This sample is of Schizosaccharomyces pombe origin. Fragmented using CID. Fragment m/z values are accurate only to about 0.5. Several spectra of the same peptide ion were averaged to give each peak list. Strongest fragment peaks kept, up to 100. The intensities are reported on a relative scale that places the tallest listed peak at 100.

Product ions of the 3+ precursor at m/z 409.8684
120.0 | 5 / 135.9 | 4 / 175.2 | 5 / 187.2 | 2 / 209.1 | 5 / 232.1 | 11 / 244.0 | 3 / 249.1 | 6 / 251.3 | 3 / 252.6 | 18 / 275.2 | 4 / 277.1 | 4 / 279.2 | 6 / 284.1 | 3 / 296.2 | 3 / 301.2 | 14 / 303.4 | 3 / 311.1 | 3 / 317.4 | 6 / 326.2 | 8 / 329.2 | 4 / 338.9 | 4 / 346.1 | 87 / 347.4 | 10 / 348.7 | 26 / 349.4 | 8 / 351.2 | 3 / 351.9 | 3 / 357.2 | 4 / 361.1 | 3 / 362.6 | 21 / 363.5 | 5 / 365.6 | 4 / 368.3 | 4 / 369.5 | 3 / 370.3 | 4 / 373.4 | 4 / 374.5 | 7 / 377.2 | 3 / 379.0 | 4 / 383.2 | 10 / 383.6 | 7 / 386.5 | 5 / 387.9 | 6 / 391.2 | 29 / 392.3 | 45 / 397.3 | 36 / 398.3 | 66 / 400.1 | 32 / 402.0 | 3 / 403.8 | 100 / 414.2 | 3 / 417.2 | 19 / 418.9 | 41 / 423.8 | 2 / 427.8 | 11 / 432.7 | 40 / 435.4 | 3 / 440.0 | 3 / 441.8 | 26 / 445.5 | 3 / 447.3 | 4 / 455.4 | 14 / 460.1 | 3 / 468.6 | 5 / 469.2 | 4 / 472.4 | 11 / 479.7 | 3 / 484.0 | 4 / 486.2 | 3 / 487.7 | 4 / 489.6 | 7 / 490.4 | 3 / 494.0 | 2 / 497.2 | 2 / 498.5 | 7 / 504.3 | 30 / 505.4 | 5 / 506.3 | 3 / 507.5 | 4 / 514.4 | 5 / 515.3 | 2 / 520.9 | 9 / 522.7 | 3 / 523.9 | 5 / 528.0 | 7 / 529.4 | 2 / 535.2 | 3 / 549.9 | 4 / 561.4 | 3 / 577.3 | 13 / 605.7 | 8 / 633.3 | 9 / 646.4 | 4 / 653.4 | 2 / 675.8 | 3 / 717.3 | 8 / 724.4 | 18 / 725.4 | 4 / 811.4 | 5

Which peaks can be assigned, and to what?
[(175.2, "y1"), (232.1, "y2"), (252.6, "y5++"), (301.2, "b2"), (326.2, "y6++"), (346.1, "y3"), (362.6, "b5++"), (397.3, "b6-H2O++"), (403.8, "parent-H2O+++"), (414.2, "b3"), (417.2, "y4"), (432.7, "b7-H2O++"), (441.8, "b7++"), (455.4, "y8-H2O++"), (504.3, "y5"), (505.4, "y5 M+1"), (577.3, "b4"), (633.3, "y6-H2O"), (724.4, "b5"), (725.4, "b5 M+1"), (811.4, "b6")]

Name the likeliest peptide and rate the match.
1) YHLYFSANGR | confident

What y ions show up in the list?
y1, y2, y3, y4, y5 and y6.

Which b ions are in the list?
b2, b3, b4, b5, b6 and b7.